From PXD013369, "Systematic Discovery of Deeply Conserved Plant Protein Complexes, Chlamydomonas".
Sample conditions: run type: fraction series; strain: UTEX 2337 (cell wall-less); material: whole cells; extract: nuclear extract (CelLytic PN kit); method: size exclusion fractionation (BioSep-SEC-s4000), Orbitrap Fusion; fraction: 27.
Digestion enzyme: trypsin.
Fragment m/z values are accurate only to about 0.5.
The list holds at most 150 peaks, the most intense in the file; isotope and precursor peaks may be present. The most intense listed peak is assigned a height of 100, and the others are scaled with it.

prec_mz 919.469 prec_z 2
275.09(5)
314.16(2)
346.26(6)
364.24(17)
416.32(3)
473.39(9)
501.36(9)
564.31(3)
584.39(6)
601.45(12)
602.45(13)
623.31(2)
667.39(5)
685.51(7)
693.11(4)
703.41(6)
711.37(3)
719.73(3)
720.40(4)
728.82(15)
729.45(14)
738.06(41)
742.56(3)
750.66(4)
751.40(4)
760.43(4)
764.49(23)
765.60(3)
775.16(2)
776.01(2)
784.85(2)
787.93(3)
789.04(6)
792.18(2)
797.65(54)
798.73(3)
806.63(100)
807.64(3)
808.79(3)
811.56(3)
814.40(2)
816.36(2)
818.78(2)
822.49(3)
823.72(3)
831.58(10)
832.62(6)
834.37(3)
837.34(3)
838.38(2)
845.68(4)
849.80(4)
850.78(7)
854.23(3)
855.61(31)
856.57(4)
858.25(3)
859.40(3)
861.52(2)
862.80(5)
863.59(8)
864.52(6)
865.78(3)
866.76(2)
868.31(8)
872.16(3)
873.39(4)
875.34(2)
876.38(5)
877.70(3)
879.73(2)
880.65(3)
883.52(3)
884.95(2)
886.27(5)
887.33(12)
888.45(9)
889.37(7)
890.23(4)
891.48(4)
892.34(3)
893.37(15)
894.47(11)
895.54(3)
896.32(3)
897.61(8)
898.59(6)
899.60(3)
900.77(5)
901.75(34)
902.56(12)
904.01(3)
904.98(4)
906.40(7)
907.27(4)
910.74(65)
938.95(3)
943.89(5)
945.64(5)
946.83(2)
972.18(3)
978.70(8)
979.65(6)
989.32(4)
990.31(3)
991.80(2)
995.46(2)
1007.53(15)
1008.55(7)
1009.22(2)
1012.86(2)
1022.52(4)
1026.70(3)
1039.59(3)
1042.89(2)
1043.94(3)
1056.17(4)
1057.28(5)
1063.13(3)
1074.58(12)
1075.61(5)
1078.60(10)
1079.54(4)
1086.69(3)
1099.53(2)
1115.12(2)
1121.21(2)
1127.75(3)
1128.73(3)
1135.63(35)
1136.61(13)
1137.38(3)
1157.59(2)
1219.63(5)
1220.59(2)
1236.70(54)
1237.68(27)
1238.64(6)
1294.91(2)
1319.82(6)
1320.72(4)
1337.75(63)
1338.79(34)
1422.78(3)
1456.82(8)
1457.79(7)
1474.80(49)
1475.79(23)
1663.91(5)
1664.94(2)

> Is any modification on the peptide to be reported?
No, none.

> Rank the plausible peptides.
1. ILHHTTGANEYGQQLR, high

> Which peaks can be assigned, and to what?
416.32 is y3, 601.45 is y5, 764.49 is y6, 893.37 is y7, 1007.53 is y8, 1078.60 is y9, 1135.63 is y10, 1236.70 is y11, 1337.75 is y12, 1474.80 is y13, 738.06 is y13 2+, 806.63 is y14 2+, 364.24 is b3, 501.36 is b4, 602.45 is b5, 703.41 is b6, 760.43 is b7, 831.58 is b8, 945.64 is b9, 1074.58 is b10, 1237.68 is b11, 1422.78 is b13, 1663.91 is b15, 1456.82 is y13-H2O, 797.65 is y14-H2O 2+, 346.26 is b3-H2O, 685.51 is b6-H2O, 742.56 is b7-H2O, 473.39 is a4, 910.74 is precursor-H2O 2+, 765.60 is y6 iso1, 832.62 is b8 iso1, 946.83 is b9 iso1, 1008.55 is y8 iso1, 1075.61 is b10 iso1, 1079.54 is y9 iso1, 1136.61 is y10 iso1, 1238.64 is b11 iso1, 1338.79 is y12 iso1, 1475.79 is y13 iso1, 1664.94 is b15 iso1

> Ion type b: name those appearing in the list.
b3, b4, b5, b6, b7, b8, b9, b10, b11, b13 and b15.

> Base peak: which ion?
That's y14 2+ at m/z 806.63, in other words the last 14 residues (HHTTGANEYGQQLR), charge 2+.

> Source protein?
pyruvate decarboxylase (CHLRE_03g165700v5, A0A2K3DWR0), residues 118 to 133.